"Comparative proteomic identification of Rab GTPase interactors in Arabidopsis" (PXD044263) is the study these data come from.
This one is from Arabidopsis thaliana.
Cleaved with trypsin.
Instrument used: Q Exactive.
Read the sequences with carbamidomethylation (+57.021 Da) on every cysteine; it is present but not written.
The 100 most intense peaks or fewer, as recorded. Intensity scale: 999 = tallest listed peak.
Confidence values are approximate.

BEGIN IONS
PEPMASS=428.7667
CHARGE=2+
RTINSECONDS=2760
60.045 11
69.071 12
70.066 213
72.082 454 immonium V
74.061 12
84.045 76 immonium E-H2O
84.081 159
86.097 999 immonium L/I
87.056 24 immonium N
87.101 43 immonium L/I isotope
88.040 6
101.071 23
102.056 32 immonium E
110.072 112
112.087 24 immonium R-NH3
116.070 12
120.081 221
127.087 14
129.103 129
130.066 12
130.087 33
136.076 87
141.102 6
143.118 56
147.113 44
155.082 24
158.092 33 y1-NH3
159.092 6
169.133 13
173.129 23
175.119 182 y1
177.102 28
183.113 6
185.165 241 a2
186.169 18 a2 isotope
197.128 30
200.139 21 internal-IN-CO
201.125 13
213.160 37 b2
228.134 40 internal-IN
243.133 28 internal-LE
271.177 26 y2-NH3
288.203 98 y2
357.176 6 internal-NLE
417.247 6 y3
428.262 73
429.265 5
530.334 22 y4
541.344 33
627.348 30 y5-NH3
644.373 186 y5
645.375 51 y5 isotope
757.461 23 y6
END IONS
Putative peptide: VINLELR [0.99]
PTMs: none
Molecular formula: C38H69N11O11
Calculated monoisotopic mass: 855.5178 Da
Precursor mass error: +1.2 ppm
Cleavages seen: 6 of 6
Residues the ladder does not order: none